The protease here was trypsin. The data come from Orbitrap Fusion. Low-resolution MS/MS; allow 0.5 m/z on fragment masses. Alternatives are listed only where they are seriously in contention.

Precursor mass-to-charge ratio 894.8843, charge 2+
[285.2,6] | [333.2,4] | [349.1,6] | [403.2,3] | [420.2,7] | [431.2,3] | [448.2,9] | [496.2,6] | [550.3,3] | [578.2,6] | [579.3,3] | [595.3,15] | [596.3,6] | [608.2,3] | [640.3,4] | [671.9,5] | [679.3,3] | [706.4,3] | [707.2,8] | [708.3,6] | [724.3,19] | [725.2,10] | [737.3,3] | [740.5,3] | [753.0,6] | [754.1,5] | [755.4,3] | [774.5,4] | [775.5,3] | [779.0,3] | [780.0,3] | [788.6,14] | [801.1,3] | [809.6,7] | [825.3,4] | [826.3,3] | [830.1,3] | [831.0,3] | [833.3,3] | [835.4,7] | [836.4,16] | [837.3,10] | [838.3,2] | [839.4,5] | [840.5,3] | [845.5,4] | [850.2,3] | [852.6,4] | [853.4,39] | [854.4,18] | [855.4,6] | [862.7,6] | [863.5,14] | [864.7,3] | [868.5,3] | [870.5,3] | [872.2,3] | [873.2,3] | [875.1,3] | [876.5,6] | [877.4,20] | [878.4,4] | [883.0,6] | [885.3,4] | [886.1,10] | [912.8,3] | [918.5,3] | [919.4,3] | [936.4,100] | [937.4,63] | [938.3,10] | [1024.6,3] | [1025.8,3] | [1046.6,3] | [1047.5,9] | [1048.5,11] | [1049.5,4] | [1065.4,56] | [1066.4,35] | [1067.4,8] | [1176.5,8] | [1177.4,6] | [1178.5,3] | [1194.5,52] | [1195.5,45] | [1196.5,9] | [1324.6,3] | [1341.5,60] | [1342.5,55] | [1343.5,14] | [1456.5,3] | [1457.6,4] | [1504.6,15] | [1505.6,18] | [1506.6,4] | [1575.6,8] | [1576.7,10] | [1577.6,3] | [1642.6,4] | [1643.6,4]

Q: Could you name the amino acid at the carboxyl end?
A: Lysine (K)

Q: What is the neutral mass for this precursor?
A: 1787.754 Da. Working: subtract the proton mass 1.00728 from the m/z, then multiply by 2.

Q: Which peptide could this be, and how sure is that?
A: VNAYFEEPDEFDGEK [99%]

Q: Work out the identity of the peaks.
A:
y8	936.4
y8 isotope	937.4
y11	1341.5
y9	1065.4
y11 isotope	1342.5
y10	1194.5
y10 isotope	1195.5
b7	853.4
y9 isotope	1066.4
y6 or b6	724.3
b7 isotope	854.4
b7-NH3	836.4
y12	1504.6
y5 or b5	595.3
y13^2	788.6
b9-NH3 or y9-NH3	1048.5
b7-NH3 isotope	837.3
precursor-H2O^2	886.1
y13 isotope	1576.7
y4 or b4	448.2
b9-H2O or y9-H2O	1047.5
y13	1575.6
y6-NH3 or b6-NH3	707.2
b10-H2O or y10-H2O	1176.5
b7-H2O	835.4
b3	285.2
y7	839.4
b14 isotope	1643.6
y3	333.2
b14	1642.6
y8-NH3	919.4
b12	1456.5
y8-H2O	918.5
y7 isotope	840.5